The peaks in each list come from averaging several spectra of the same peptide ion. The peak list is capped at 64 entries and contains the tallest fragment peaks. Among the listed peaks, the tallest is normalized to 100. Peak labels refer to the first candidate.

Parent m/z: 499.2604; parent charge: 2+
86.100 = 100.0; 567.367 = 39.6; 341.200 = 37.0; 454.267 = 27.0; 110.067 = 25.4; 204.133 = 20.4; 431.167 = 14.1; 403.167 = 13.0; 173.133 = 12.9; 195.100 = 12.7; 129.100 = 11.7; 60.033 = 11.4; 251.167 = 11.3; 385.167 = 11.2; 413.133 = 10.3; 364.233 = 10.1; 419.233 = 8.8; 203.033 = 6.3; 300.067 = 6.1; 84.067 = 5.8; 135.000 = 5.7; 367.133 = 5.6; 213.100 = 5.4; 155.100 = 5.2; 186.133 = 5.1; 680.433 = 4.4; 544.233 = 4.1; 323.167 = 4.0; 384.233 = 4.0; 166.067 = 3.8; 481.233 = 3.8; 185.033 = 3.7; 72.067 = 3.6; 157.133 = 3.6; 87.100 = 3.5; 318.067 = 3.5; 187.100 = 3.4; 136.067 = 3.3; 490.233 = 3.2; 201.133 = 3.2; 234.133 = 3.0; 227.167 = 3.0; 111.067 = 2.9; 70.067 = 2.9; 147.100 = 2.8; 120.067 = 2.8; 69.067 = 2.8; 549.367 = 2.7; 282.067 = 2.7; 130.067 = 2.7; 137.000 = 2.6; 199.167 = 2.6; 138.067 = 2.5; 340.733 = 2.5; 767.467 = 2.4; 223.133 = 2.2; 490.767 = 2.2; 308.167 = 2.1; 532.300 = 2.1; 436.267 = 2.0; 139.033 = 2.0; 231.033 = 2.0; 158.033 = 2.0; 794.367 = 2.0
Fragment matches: 204.13 is y2 +GK, 341.20 is y3 +H, 454.27 is y4 +L, 567.37 is y5 +L, 680.43 is y6 +I, 340.73 is y6++, 767.47 is y7 +S, 384.23 is y7++, 231.03 is b2 +C[+39.9949]S, 318.07 is b3 +S, 431.17 is b4 +I, 544.23 is b5 +L, 794.37 is b7 +LH, 129.10 is y1-H2O, 187.10 is y2-NH3, 419.23 is y8-NH3++, 300.07 is b3-H2O, 413.13 is b4-H2O, 490.23 is p-H2O++, 308.17 is LHG internal, 364.23 is LLH internal, 110.07 is imm(H)
Matches:
1) C[+39.9949]SSILLHGK 99%
Modifications: cyclised carbamidomethylation on C1
Monoisotopic mass: 996.5063 Da
Cleavages seen: 6 of 8
Protein: Sodium/potassium-transporting ATPase subunit alpha-1 (Atp1a1, P06685)
Protein positions: 518-526
Species: Rattus norvegicus
Stretches of unproven order: C1-S2, G8-K9

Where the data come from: Sample origin: Rattus norvegicus. Note that fragmentation was by CID.